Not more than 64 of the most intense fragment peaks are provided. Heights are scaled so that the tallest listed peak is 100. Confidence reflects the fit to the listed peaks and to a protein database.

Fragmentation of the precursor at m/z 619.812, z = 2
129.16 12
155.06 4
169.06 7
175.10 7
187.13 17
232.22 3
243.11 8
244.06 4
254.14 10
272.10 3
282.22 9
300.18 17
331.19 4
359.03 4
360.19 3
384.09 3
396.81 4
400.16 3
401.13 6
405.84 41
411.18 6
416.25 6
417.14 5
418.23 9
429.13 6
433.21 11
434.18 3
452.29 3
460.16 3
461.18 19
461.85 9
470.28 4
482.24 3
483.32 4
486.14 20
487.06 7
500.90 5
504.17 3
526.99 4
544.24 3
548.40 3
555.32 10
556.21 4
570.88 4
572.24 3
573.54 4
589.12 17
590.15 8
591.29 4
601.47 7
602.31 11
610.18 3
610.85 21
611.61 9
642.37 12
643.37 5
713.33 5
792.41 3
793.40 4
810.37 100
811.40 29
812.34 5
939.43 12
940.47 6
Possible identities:
1) EGLEPASHSGVR, 99%
PTMs: none; Formula: C51H83N17O19; Protein's organism: Sus scrofa; Precursor neutral mass: 1237.609 Da
Ion assignments: b2-18 at 169.06; y1 at 175.10; b2 at 187.13; a3 at 272.10; b3-18 at 282.22; b3 at 300.18; y3 at 331.19; y4-18 at 400.16; y8^2 at 405.84; b4-18 at 411.18; y4 at 418.23; b4 at 429.13; y9^2 at 470.28; y5 at 555.32; y5 13C at 556.21; p-18^2 at 610.85; y6 at 642.37; y6 13C at 643.37; y7 at 713.33; y8-18 at 792.41; y8 at 810.37; y8 13C at 811.40; y9 at 939.43; y9 13C at 940.47

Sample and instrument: Organism of origin: Sus scrofa domesticus. The study asks which proteins in seminal plasma extracellular vesicles relate to sperm motility in boars. Eight Duroc boars were split into high and low sperm motility groups (four each), and vesicle proteomes were compared by label-free LC-MS/MS alongside whole-transcriptome sequencing. The sample: strain: Duroc; material: seminal plasma extracellular vesicles; method: nano-LC C18, Orbitrap Fusion Lumos, positive mode, data-dependent acquisition. Digested with trypsin. The method of fragmentation was HCD. Fragments were measured at unit resolution, so match them within 0.5 m/z.